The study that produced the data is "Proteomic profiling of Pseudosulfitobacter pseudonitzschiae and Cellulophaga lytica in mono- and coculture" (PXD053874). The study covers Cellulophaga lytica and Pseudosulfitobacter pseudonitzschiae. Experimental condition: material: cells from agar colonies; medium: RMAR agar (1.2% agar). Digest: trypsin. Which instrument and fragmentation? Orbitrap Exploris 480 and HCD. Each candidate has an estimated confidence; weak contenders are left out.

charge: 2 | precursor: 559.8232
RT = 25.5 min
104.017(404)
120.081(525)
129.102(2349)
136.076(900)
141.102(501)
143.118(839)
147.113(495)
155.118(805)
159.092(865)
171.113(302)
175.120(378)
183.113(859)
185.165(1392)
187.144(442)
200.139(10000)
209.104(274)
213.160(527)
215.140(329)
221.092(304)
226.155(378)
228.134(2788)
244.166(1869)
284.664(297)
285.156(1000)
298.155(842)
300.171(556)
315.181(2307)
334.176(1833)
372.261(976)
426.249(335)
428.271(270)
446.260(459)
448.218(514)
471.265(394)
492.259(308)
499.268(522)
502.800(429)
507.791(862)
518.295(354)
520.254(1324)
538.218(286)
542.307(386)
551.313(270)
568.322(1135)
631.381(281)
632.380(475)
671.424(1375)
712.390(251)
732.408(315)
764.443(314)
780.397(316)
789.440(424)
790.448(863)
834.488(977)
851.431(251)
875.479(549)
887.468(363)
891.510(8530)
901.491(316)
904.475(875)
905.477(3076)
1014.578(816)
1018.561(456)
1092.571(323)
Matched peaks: 147.113 = y1 +K, 244.166 = y2 +P, 372.261 = y3 +K, 671.424 = y5 +IW, 834.488 = y6 +Y, 891.510 = y7 +G, 446.260 = y7^2, 502.800 = y8^2 +I, 228.134 = b2 +NI, 285.156 = b3 +G, 448.218 = b4 +Y, 875.479 = b7 +IWK, 129.102 = y1-H2O, 226.155 = y2-H2O, 200.139 = a2, 551.313 = precursor-NH3^2, 143.118 = internal IG-CO, 171.113 = internal IG, 221.092 = internal GY, 300.171 = internal IW, 315.181 = internal WK, 334.176 = internal IGY, 520.254 = internal GYIW, 136.076 = Imm-Y, 159.092 = Imm-W
First choice: NIGYIWKPK
Chance of being right: 0.99
Runners-up: none in contention
PTMs: none; Elemental formula: C55H83N13O12; Calculated mass: 1117.6284 Da; Error: +3.1 ppm; Share of listed intensity explained: 66%; Cleavages seen: 7 of 8; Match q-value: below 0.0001; Protein: Phospholipid/glycerol acyltransferase (Celly_0202, F0RGL2); Location: 86-94; Protein's organism: Cellulophaga lytica; Observed mass: 1117.632 Da; Residues the ladder does not order: I5-W6